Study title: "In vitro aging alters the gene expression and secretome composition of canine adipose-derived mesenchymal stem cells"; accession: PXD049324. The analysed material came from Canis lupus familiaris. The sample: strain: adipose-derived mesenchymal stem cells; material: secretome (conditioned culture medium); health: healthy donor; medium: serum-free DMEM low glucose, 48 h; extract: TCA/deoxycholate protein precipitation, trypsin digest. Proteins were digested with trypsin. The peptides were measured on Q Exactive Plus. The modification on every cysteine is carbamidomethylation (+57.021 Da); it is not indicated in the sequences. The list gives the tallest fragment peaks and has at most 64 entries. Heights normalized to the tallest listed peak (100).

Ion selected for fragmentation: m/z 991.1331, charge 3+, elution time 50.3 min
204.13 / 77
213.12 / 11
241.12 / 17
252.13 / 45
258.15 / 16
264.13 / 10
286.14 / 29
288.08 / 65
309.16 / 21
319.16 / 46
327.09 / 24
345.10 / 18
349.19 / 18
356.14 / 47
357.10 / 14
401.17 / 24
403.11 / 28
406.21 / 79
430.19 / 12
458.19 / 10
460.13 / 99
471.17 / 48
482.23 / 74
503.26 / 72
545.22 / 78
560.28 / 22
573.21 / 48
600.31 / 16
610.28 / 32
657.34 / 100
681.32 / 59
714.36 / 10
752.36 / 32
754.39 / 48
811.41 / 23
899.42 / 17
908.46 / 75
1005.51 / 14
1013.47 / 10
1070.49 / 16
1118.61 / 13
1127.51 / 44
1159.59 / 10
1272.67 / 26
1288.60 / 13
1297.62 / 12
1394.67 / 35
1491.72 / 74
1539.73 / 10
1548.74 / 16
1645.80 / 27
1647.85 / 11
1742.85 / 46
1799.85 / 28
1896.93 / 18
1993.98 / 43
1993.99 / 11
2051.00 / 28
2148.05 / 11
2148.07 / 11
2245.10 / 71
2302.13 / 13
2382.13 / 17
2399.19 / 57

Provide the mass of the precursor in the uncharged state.
The expression (m/z − 1.00728) × 3 evaluates to 2970.377 Da.

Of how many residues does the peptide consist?
Length: 32 residues.

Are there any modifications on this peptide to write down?
Modifications to report: none.

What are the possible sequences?
1. DGDDGIPGPPGPPGPPGPPGLGGNFAAQYDGK (confident)

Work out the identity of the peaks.
* 204.13 = y2
* 319.16 = y3
* 482.23 = y4
* 610.28 = y5
* 681.32 = y6
* 752.36 = y7
* 899.42 = y8
* 1013.47 = y9
* 1070.49 = y10
* 1127.51 = y11
* 1297.62 = y13
* 1394.67 = y14
* 1491.72 = y15
* 1548.74 = y16
* 1645.80 = y17
* 1742.85 = y18
* 1896.93 = y20
* 1993.98 = y21
* 2051.00 = y22
* 2148.05 = y23
* 2245.10 = y24
* 2302.13 = y25
* 2399.19 = y26
* 288.08 = b3
* 403.11 = b4
* 460.13 = b5
* 573.21 = b6
* 545.22 = a6
* 252.13 = int PGP
* 286.14 = int DGI
* 309.16 = int GPPG
* 345.10 = int GDDG
* 349.19 = int PGPP
* 401.17 = int DDGI
* 406.21 = int PGPPG
* 503.26 = int PGPPGP

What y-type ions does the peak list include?
y2, y3, y4, y5, y6, y7, y8, y9, y10, y11, y13, y14, y15, y16, y17, y18, y20, y21, y22, y23, y24, y25 and y26.

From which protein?
Collagen alpha-2(I) chain (COL1A2, O46392), residues 53 to 84.

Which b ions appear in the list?
b3, b4, b5 and b6.

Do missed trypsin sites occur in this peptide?
No missed cleavages.